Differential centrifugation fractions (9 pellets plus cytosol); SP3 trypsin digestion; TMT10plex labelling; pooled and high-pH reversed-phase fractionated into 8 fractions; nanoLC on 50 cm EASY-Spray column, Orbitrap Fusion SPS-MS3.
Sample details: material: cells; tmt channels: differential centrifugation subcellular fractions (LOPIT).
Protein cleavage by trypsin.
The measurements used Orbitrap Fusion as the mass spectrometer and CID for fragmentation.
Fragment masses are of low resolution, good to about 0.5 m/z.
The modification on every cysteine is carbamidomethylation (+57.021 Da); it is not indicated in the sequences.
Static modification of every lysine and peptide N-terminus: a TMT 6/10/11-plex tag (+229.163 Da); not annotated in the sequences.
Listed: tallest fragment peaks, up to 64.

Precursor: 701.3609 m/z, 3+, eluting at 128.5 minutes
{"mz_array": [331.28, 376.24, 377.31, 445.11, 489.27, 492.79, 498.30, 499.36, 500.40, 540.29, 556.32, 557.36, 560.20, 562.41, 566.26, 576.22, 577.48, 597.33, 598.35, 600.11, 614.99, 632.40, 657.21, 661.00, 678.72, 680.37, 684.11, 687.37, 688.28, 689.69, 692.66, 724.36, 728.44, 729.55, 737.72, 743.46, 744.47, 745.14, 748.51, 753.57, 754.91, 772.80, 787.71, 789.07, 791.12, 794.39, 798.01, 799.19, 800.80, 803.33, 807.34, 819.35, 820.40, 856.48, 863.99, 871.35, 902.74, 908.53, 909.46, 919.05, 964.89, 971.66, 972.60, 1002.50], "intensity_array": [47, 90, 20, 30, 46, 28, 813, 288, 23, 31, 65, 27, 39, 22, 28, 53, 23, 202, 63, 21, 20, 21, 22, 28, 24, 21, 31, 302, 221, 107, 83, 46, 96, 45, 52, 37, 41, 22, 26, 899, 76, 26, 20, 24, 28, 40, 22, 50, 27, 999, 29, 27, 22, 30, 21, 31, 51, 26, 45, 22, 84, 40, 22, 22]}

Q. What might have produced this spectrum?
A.
* TPQMPSMEDQMVPILR (99%)

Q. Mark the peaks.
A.
803.33 b12^2
753.57 b11^2
498.30 y4
687.37 b4
499.36 y4 iso1
597.33 y5
728.44 y6
964.89 b15^2
556.32 b3
598.35 y5 iso1
331.28 b1
729.55 y6 iso1
871.35 b6
856.48 y7
1002.50 b7

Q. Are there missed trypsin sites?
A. None.

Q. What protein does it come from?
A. Mitochondrial Rho GTPase 1 (PAPYR_2826, A0ABQ8UR30), residues 129 to 144.

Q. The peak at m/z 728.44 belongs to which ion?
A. m/z 728.44 = y6; the last 6 residues (MVPILR), charge 1+.